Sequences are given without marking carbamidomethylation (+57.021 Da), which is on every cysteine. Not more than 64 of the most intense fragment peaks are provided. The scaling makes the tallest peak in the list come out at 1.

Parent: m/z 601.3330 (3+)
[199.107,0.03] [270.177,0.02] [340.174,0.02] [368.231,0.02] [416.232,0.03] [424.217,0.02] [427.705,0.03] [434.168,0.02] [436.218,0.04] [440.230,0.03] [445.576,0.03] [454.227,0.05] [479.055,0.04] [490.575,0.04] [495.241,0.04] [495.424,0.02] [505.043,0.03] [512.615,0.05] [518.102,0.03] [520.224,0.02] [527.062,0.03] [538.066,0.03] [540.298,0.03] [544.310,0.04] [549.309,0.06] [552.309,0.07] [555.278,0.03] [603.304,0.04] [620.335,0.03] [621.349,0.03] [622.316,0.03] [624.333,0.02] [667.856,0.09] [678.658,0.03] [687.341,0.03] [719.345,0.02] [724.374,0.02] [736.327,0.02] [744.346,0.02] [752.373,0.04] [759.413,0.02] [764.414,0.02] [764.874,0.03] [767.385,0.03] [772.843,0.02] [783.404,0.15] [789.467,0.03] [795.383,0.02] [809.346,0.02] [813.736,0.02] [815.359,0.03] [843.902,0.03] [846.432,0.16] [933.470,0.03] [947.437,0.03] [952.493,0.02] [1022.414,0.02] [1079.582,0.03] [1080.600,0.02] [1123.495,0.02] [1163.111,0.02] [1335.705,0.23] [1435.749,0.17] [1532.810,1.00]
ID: GVIPTPSAPAKPPEAQGGK, fairly high
Molecular formula: C80H132N22O25
Calculated monoisotopic mass: 1800.9734 Da
Mass error: +2.1 ppm
Backbone bonds with an ion: 5 of 18
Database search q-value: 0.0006
Taxon: Caulobacter vibrioides
Interpreted peaks: 199.107 [internal-PT]; 270.177 [b3]; 368.231 [internal-APAK]; 424.217 [internal-PSAPA]; 454.227 [internal-PTPSA]; 540.298 [y11^2]; 552.309 [internal-PSAPAK]; 620.335 [internal-PAKPPE]; 667.856 [y14^2]; 783.404 [y8]; 1079.582 [y11]; 1435.749 [y15]; 1532.810 [y16]

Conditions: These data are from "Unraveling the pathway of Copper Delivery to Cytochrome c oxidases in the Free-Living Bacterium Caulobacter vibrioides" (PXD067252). The material is from Caulobacter vibrioides NA1000. Conditions of this sample: strain: NA1000; material: whole cells. For digestion, trypsin was used. The data come from timsTOF Pro.